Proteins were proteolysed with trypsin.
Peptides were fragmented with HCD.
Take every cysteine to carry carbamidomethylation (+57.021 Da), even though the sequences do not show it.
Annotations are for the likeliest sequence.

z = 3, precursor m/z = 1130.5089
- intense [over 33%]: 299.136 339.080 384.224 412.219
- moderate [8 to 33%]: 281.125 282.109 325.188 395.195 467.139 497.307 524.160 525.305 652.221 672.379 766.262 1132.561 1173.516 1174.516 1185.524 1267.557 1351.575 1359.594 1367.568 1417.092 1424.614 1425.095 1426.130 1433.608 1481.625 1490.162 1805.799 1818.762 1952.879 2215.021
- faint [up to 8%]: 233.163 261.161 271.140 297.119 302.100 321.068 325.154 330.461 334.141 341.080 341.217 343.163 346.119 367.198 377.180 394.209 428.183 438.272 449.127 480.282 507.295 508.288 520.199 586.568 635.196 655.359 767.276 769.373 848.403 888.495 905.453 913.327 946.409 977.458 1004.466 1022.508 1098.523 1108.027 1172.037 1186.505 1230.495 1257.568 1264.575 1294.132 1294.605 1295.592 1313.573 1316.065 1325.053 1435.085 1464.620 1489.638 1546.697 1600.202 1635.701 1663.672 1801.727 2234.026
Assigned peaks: 339.08 y2, 467.14 y3, 524.16 y4, 652.22 y5, 766.26 y6, 913.33 y7, 1230.50 y10, 1367.57 y11, 1173.52 y20²⁺, 299.14 b3, 412.22 b4, 525.31 b5, 672.38 b6, 321.07 y2-H2O, 449.13 y3-H2O, 635.20 y5-NH3, 1663.67 y14-NH3, 1424.61 y25-NH3²⁺, 281.13 b3-H2O, 282.11 b3-NH3, 394.21 b4-H2O, 395.20 b4-NH3, 507.30 b5-H2O, 271.14 a3, 384.22 a4, 497.31 a5, 261.16 int. IF, 302.10 int. DAD, 325.19 int. PNI, 334.14 int. FAD, 341.22 int. NII, 343.16 int. DLN, 346.12 int. GQC, 438.27 int. PNII
Peptide call: SPNIIFADADLNDSVHQANHGLFFNQGQCC - fairly high, 90%
Mods: only the fixed ones
Monoisotopic mass: 3388.4990 Da
Precursor error: +1.7 ppm
Matched intensity: 55%
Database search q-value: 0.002
Cleavage: one end was not made by the enzyme
Residues whose order the peaks leave open: S1-N3, A7-D10, L11-N19, G21-F23